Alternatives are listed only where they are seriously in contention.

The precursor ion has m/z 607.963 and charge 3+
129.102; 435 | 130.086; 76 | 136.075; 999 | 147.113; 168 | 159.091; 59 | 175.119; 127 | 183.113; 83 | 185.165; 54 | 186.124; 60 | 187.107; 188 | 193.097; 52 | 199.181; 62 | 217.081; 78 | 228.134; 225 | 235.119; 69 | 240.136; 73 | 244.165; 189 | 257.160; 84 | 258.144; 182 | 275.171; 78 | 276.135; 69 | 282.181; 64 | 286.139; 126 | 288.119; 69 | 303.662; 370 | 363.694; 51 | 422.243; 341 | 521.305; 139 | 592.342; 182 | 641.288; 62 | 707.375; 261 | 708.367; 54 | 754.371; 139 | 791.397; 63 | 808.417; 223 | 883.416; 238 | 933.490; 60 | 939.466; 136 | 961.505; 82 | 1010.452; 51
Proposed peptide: YGYKELEMTDAVFQK
Certainty: 99%
Mods: none
Elemental formula: C83H124N18O26S
Calculated mass: 1820.8655 Da
Share of listed intensity explained: 69%
Cleavages seen: 10 of 14
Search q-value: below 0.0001
Protein: Ornithine carbamoyltransferase (argF, Q8DVC9)
Neutral mass: 1820.867 Da
Order not fixed by the main ion series: Y1-E5
Peak annotations: y1-H2O 129.10, y1-NH3 130.09, imm Y 136.08, y1 147.11, a2 193.10, internal TD 217.08, y2-H2O 257.16, y2-NH3 258.14, y2 275.17, internal FQ 276.14, internal DAV 286.14, internal TDA 288.12, y3 422.24, y4 521.31, y5 592.34, b5 641.29, y6 707.38, b6 754.37, y7-NH3 791.40, y7 808.42, b7 883.42, y8 939.47

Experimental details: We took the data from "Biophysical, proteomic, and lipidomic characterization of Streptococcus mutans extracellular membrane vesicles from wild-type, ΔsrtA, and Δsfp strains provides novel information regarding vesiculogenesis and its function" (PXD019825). organism=Streptococcus mutans serotype C. Sample conditions: material: cytoplasmic membrane; medium: Terleckyj defined medium; genotype: wild type. Proteins were proteolysed with trypsin. Mass spectrometer used: Q Exactive HF.